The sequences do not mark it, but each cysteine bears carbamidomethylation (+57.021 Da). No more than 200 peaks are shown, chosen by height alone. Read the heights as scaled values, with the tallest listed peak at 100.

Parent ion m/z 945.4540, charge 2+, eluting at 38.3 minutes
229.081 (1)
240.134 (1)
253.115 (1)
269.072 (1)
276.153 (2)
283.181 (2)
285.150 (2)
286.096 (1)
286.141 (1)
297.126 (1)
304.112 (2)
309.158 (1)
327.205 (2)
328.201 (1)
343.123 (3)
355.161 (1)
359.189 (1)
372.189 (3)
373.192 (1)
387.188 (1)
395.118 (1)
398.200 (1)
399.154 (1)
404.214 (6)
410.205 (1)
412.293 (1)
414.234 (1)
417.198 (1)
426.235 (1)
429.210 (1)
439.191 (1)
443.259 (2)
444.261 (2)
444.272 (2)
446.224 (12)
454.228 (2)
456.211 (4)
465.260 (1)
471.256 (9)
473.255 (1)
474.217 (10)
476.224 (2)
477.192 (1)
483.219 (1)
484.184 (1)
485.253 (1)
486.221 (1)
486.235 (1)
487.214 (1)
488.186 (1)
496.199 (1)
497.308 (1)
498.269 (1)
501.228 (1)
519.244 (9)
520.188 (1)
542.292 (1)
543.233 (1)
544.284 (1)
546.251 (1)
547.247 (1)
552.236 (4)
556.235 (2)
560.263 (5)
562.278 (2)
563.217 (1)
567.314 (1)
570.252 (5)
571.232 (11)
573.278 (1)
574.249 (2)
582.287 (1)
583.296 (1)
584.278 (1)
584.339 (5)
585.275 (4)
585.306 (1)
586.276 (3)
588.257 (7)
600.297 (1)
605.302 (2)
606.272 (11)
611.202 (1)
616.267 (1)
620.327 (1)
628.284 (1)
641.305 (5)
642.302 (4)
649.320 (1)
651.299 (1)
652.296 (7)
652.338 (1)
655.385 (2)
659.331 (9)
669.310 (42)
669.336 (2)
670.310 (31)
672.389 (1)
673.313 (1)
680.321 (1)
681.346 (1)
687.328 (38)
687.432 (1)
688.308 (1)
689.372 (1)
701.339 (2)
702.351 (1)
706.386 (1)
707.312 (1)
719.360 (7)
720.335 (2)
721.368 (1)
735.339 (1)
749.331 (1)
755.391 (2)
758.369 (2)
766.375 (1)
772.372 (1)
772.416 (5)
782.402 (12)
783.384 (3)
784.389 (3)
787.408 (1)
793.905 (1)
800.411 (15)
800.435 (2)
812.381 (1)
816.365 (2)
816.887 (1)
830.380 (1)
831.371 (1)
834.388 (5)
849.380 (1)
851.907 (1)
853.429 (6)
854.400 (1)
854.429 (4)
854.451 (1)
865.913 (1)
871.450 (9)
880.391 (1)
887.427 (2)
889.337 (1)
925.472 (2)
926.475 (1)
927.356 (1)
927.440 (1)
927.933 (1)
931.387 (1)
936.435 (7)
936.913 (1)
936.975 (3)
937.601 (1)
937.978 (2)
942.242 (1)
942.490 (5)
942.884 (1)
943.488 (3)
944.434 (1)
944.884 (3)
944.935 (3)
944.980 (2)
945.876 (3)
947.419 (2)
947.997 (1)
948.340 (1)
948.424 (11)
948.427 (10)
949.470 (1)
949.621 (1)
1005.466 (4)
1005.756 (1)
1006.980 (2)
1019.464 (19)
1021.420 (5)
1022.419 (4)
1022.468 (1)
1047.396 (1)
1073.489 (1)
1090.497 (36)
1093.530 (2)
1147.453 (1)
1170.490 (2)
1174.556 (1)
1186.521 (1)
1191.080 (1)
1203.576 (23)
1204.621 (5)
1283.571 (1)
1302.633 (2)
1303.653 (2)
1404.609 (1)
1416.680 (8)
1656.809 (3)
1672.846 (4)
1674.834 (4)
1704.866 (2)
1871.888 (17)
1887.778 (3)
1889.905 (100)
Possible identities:
1) SESGLNVIAANDLSDGAEK - confident, 99%
Molecular formula: C77H128N22O33; Monoisotopic mass: 1888.9014 Da; Precursor mass error: -4.2 ppm; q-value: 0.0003; Organism: Caulobacter vibrioides; Neutral mass: 1888.893 Da; Cleavage: one end was not made by the enzyme
Peak labels: 1889.905 = precursor, 669.310 = b7-H2O, 687.328 = b7, 1090.497 = y11, 670.310 = b7-H2O isotope, 1203.576 = y12, 1019.464 = y10, 800.411 = b8, 782.402 = b8-H2O, 446.224 = a5, 571.232 = b6-NH3, 606.272 = y6, 948.427 = y9, 474.217 = b5, 871.450 = b9, 659.331 = a7, 519.244 = y5, 1416.680 = y14, 719.360 = y7, 936.435 = precursor-H2O++, 588.257 = b6, 404.214 = y4, 853.429 = b9-H2O, 942.490 = b10, 570.252 = b6-H2O, 560.263 = a6, 834.388 = y8, 772.416 = a8, 854.429 = b9-H2O isotope, 456.211 = b5-H2O, 943.488 = b10 isotope, 783.384 = b8-NH3, 784.389 = b8-NH3 isotope, 343.123 = b4-H2O, 372.189 = internal-SGLN, 1656.809 = y17-NH3, 276.153 = y2, 816.365 = y8-H2O, 925.472 = b10-NH3, 1302.633 = y13, 304.112 = b3, 701.339 = y7-H2O, 926.475 = b10-NH3 isotope, 931.387 = y9-NH3, 373.192 = internal-SGLN isotope, 793.905 = y16++, 387.188 = y4-NH3, 1073.489 = y11-NH3, 501.228 = y5-H2O

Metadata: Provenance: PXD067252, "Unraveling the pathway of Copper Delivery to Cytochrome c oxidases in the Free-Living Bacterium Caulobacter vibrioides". The material is from Caulobacter vibrioides NA1000. Experimental condition: strain: NA1000; material: whole cells. The peptides come from proteins digested with trypsin. Run on timsTOF Pro.